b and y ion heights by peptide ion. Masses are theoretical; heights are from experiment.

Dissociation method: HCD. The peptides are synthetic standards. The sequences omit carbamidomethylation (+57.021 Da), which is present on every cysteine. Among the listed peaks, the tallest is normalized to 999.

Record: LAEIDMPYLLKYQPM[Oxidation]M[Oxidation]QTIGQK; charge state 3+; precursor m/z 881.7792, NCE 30
* 147.113 81 (y1)
* 185.128 801 (b2)
* 314.171 999 (b3)
* 332.193 244 (y3)
* 427.255 81 (b4)
* 445.277 70 (y4)
* 533.257 174 (y9^2+)
* 542.282 221 (b5)
* 546.325 93 (y5)
* 673.323 116 (b6)
* 674.383 35 (y6)
* 742.865 70 (y12^2+)
* 799.407 116 (y13^2+)
* 821.419 35 (y7)
* 855.950 46 (y14^2+)
* 933.439 35 (b8)
* 986.008 755 (y16^2+)
* 1046.523 35 (b9)
* 1051.528 209 (y17^2+)
* 1065.507 453 (y9)
* 1109.041 256 (y18^2+)
* 1156.572 35 (b19^2+)
* 1165.583 116 (y19^2+)
* 1193.565 116 (y10)
* 1230.105 46 (y20^2+)
* 1356.629 151 (y11)
* 1484.724 93 (y12)

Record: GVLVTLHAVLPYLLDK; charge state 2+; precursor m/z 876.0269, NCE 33
* 147.113 340 (y1)
* 157.097 140 (b2)
* 262.140 679 (y2)
* 270.181 909 (b3)
* 369.250 150 (b4)
* 375.224 509 (y3)
* 445.777 10 (b9^2+)
* 470.297 250 (b5)
* 488.308 260 (y4)
* 502.319 40 (b10^2+)
* 550.845 120 (b11^2+)
* 583.381 130 (b6)
* 584.840 340 (y10^2+)
* 632.377 40 (b12^2+)
* 641.382 90 (y11^2+)
* 651.371 60 (y5)
* 688.919 30 (b13^2+)
* 691.906 160 (y12^2+)
* 720.440 310 (b7)
* 741.440 120 (y13^2+)
* 748.424 999 (y6)
* 791.477 460 (b8)
* 797.982 110 (y14^2+)
* 861.508 360 (y7)
* 890.546 519 (b9)
* 960.576 320 (y8)
* 1003.630 689 (b10)
* 1031.614 500 (y9)
* 1100.683 20 (b11)
* 1168.672 719 (y10)
* 1263.746 190 (b12)
* 1281.757 180 (y11)
* 1376.830 110 (b13)
* 1382.804 260 (y12)
* 1481.873 60 (y13)
* 1489.914 50 (b14)
* 1604.941 50 (b15)

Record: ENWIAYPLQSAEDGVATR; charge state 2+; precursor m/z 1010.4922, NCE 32
* 175.119 30 (y1)
* 244.093 240 (b2)
* 276.167 20 (y2)
* 347.204 30 (y3)
* 430.172 270 (b3)
* 503.294 330 (y5)
* 543.256 60 (b4)
* 614.293 60 (b5)
* 618.321 60 (y6)
* 622.318 40 (y12^2+)
* 703.849 20 (y13^2+)
* 747.363 30 (y7)
* 777.357 20 (b6)
* 818.400 30 (y8)
* 905.432 110 (y9)
* 1033.491 60 (y10)
* 1146.575 40 (y11)
* 1243.628 999 (y12)
* 1406.691 270 (y13)
* 1477.728 310 (y14)
* 1590.812 50 (y15)